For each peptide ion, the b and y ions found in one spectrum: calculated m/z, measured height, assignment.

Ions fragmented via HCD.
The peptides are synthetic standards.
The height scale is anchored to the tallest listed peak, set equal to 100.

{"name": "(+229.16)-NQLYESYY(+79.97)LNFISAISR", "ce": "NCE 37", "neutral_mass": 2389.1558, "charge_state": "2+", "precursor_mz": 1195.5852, "msms": {"175.12": [27.0, "y1"], "262.15": [20.0, "y2"], "344.21": [60.0, "b1"], "375.24": [8.0, "y3"], "446.27": [16.0, "y4"], "472.27": [100.0, "b2"], "533.30": [36.0, "y5"], "585.36": [72.0, "b3"], "646.39": [13.0, "y6"], "748.42": [44.0, "b4"], "793.46": [11.0, "y7"], "877.46": [44.0, "b5"], "907.50": [12.0, "y8"], "964.49": [24.0, "b6"], "1020.58": [13.0, "y9"], "1127.56": [16.0, "b7"], "1263.61": [7.0, "y10"], "1370.59": [12.0, "b8"], "1426.68": [9.0, "y11"], "1483.67": [5.0, "b9"], "1513.71": [19.0, "y12"], "1597.71": [5.0, "b10"], "1642.75": [5.0, "y13"], "1805.81": [8.0, "y14"], "1918.90": [5.0, "y15"]}}

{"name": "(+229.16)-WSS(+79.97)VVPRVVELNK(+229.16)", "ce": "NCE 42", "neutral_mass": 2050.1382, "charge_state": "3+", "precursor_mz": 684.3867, "msms": {"376.28": [60.0, "y1"], "416.25": [72.0, "b1"], "490.32": [65.0, "y2"], "503.28": [27.0, "b2"], "543.85": [3.0, "y7^2"], "592.37": [100.0, "y8^2"], "603.40": [59.0, "y3"], "641.91": [17.0, "y9^2"], "691.44": [22.0, "y10^2"], "732.45": [53.0, "y4"], "831.51": [35.0, "y5"], "868.42": [7.0, "b5"], "930.58": [26.0, "y6"], "1183.74": [4.0, "y8"]}}

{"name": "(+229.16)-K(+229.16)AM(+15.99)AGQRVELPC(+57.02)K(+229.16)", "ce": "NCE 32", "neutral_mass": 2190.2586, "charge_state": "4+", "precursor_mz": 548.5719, "msms": {"294.22": [17.2, "b1^2"], "317.18": [53.1, "y3^2"], "329.74": [10.9, "b2^2"], "373.73": [3.1, "y4^2"], "376.28": [17.2, "y1"], "403.25": [9.4, "b3^2"], "406.58": [14.1, "b7^3"], "438.77": [4.7, "b4^2"], "467.28": [3.1, "b5^2"], "482.61": [51.6, "b9^3"], "520.31": [35.9, "b10^3"], "531.31": [12.5, "b6^2"], "536.31": [18.8, "y2"], "552.66": [3.1, "b11^3"], "606.00": [4.7, "b12^3"], "633.36": [100.0, "y3"], "693.89": [39.1, "y10^2"], "723.42": [7.8, "b9^2"], "746.44": [25.0, "y4"], "767.41": [4.7, "y11^2"], "779.96": [12.5, "b10^2"], "802.93": [10.9, "y12^2"], "875.49": [4.7, "y5"], "908.50": [6.2, "b12^2"], "974.55": [4.7, "y6"]}}

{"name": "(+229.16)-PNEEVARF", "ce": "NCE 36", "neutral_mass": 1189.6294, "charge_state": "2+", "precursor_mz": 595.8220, "msms": {"166.09": [14.0, "y1"], "322.19": [5.0, "y2"], "393.22": [4.0, "y3"], "441.27": [7.0, "b2"], "492.29": [27.0, "y4"], "513.28": [33.0, "b7^2"], "570.31": [31.0, "b3"], "621.34": [21.0, "y5"], "699.35": [100.0, "b4"], "750.38": [7.0, "y6"], "798.42": [67.0, "b5"], "864.42": [13.0, "y7"], "869.46": [43.0, "b6"]}}

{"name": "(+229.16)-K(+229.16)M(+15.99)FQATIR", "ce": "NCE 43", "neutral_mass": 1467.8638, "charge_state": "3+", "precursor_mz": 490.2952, "msms": {"175.12": [100.0, "y1"], "288.20": [10.0, "y2"], "294.22": [18.0, "b1^2"], "367.74": [10.0, "b2^2"], "389.25": [7.0, "y3"], "441.27": [12.0, "b3^2"], "460.29": [18.0, "y4"], "505.30": [8.0, "b4^2"], "540.82": [5.0, "b5^2"], "588.35": [15.0, "y5"], "735.41": [10.0, "y6"]}}

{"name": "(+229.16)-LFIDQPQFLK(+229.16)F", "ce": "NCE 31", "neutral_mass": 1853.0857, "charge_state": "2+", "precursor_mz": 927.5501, "msms": {"343.25": [32.0, "b1"], "490.32": [35.0, "b2"], "504.81": [1.0, "y6^2"], "523.34": [22.0, "y2"], "603.41": [22.0, "b3"], "636.43": [15.0, "y3"], "718.43": [100.0, "b4"], "756.43": [2.0, "y10^2"], "783.50": [15.0, "y4"], "845.01": [53.0, "b10^2"], "846.49": [53.0, "b5"], "911.56": [6.0, "y5"], "943.55": [3.0, "b6"], "1008.61": [78.0, "y6"], "1071.60": [10.0, "b7"], "1136.67": [51.0, "y7"], "1218.67": [11.0, "b8"], "1251.69": [31.0, "y8"], "1331.76": [10.0, "b9"], "1364.78": [18.0, "y9"], "1511.85": [26.0, "y10"]}}

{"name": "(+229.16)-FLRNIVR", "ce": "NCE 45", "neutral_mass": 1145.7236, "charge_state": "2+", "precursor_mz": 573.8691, "msms": {"175.12": [100.0, "y1"], "274.19": [6.0, "y2"], "377.24": [23.0, "b1"], "380.74": [11.0, "b4^2"], "387.27": [4.0, "y3"], "437.28": [3.0, "b5^2"], "490.32": [13.0, "b2"], "501.31": [9.0, "y4"], "646.42": [5.0, "b3"], "760.47": [9.0, "b4"], "873.55": [4.0, "b5"]}}

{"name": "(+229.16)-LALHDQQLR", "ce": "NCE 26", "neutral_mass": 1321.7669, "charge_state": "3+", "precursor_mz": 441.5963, "msms": {"175.12": [13.0, "y1"], "288.20": [6.0, "y2"], "332.72": [28.0, "b4^2"], "343.25": [7.0, "b1"], "390.23": [39.0, "b5^2"], "398.71": [33.0, "y6^2"], "414.29": [42.0, "b2"], "416.26": [11.0, "y3"], "454.26": [12.0, "b6^2"], "455.25": [3.0, "y7^2"], "490.77": [2.0, "y8^2"], "518.29": [14.0, "b7^2"], "527.38": [100.0, "b3"], "544.32": [39.0, "y4"], "574.83": [3.0, "b8^2"], "659.35": [84.0, "y5"], "664.43": [3.0, "b4"], "779.46": [2.0, "b5"], "796.41": [10.0, "y6"]}}

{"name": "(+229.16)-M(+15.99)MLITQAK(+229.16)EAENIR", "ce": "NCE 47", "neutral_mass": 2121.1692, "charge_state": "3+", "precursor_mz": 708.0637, "msms": {"175.12": [100.0, "y1"], "266.15": [1.0, "y4^2"], "288.20": [18.0, "y2"], "402.25": [42.0, "y3"], "508.25": [21.0, "b2"], "531.29": [8.0, "y4"], "544.82": [2.0, "y7^2"], "580.34": [6.0, "y8^2"], "602.33": [33.0, "y5"], "621.33": [10.0, "b3"], "644.36": [10.0, "y9^2"], "694.89": [4.0, "y10^2"], "731.37": [8.0, "y6"], "734.41": [3.0, "b4"], "751.43": [4.0, "y11^2"], "807.97": [1.0, "y12^2"], "1088.63": [3.0, "y7"], "1159.66": [4.0, "y8"], "1287.72": [2.0, "y9"], "1388.77": [4.0, "y10"], "1501.85": [2.0, "y11"]}}